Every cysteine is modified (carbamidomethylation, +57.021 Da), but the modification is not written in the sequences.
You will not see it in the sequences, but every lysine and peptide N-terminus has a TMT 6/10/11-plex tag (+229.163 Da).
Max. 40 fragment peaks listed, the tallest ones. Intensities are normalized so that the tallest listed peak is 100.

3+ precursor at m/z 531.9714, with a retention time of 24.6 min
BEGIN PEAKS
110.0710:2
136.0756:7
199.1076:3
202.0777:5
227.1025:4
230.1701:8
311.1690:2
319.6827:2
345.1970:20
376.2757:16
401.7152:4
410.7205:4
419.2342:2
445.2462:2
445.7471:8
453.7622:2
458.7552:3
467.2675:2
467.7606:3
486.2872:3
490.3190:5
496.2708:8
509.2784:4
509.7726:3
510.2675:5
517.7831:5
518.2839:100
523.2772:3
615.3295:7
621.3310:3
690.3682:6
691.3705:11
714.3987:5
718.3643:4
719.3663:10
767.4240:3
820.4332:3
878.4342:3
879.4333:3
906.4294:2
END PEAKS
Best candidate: QQEVLGGYNK (prob. 99%)
Error: -0.3 ppm; Explained intensity: 18%; From protein: Proline-specific endopeptidase (AOB46_03455, A0A0N0ZY24); Measured neutral mass: 1592.892 Da
Assignments: 136.0756 [imm(Y)]; 230.1701 [intact tag]; 376.2757 [y1+]; 486.2872 [b2+]; 490.3190 [y2+]; 615.3295 [b3+]; 714.3987 [b4+]; 767.4240 [y5+]

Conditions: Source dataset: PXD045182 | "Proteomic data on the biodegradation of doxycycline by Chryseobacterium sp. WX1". Taxon: Chryseobacterium sp. P567. The sample: strain: WX1; material: cells; time: 24 h; medium: doxycycline degradation medium. Proteins were subjected to digestion with trypsin. Mass spectrometer: Orbitrap Exploris 480. Fragmentation method: HCD.